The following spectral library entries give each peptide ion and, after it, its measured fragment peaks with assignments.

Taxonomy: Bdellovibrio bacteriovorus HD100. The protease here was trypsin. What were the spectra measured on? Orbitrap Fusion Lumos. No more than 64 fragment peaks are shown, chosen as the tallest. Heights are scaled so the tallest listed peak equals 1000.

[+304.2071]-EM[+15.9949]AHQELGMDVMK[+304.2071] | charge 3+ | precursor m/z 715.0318
(1269.679 1000)
(548.372 967)
(1268.681 846)
(882.451 615)
(420.241 402)
(451.320 237) = y1
(666.378 212)
(764.447 183)
(523.747 177) = b6++
(519.309 174)
(911.516 173)
(582.360 163) = y2
(753.410 159)
(1010.582 157)
(854.458 137)
(491.749 136)
(1273.690 134)
(305.214 126) = whole tag
(233.180 124)
(706.402 117)
(381.200 115)
(459.227 115) = b5++
(272.171 105)
(226.816 104)
(677.414 103)
(427.227 99)
(1197.643 99)
(395.198 96) = b4++
(962.548 94)
(681.427 91) = y3
(388.287 85)
(864.442 85)
(1125.612 84)
(1251.664 82)
(588.331 80) = b3-CH4SO
(388.235 75)
(796.453 72) = y4
(984.516 71) = y6
(232.177 66)
(659.406 66)
(700.338 66)
(652.330 66) = b3
(468.278 64)
(725.396 64)
(387.236 59)
(638.383 59)
(608.801 58) = b8++
(576.801 56)
(403.711 55)
(226.831 54)
(445.229 53)
(1250.668 52)
(371.712 52)
(789.388 49) = b4
(731.834 48) = b10++
(363.198 48)
(1097.597 47) = y7
(699.834 47)
(580.289 46) = b7++
(997.517 44)
(927.499 44) = y5
(547.370 43)
(230.169 39)
(624.334 34) = a3
Reliability: 99%

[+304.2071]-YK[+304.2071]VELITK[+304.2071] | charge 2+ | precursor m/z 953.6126
(226.829 1000)
(1745.083 864)
(226.813 809)
(1750.110 420)
(451.319 364) = y1
(1354.850 340) = b6
(900.578 308) = b2
(552.365 301) = y2
(1241.771 271) = b5
(999.642 208) = b3
(1128.691 179) = b4
(1455.906 168) = b7
(778.538 137) = y4
(305.214 136) = whole tag
(665.449 131) = y3
(745.270 119)
(907.575 112) = y5
(1156.071 101)
(1278.801 96)
(468.277 95) = b1
(538.312 95)
(508.369 94)
(677.936 94) = b6++
(241.084 93)
(240.819 90)
Reliability: 99%

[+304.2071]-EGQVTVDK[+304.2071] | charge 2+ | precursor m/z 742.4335
(1322.727 1000)
(451.320 589) = y1
(619.337 517) = b3
(1033.547 495) = b7
(1329.741 455)
(718.406 428) = b4
(766.462 423) = y4
(1328.744 401)
(566.346 384) = y2
(434.257 358) = b1
(1327.741 346)
(819.452 333) = b5
(226.822 269)
(1050.609 236) = y7
(918.522 225) = b6
(665.414 221) = y3
(865.529 188) = y5
(305.214 148) = whole tag
(230.170 146)
(591.341 111) = a3
(733.921 108) = prec-NH3++
(900.511 107) = b6-H2O
(690.410 106) = a4
(491.279 103) = b2
(1305.706 102)
(1179.653 99)
(733.430 98) = prec-H2O++
(233.181 96)
(1251.690 93)
(1254.698 86)
(388.289 74)
(1311.721 73)
(406.262 69) = a1
(1321.735 64)
(1051.556 62)
(801.444 54) = b5-H2O
(993.589 54) = y6
(775.433 43)
(889.474 41)
(1293.706 39)
(508.304 38)
(1161.594 37)
(872.411 33)
(720.429 32)
(605.322 31)
(619.401 26)
(877.433 23)
(232.177 23)
(890.533 22)
(1233.676 21)
(1171.625 20)
(537.299 20)
(1016.513 19) = b7-NH3
(1100.574 18)
(1278.709 17)
(1018.513 16)
(659.308 16)
(1052.579 15)
(476.956 15)
(1236.682 15)
(935.547 14)
(1162.614 14)
(283.546 14)
(405.211 14)
Reliability: 99%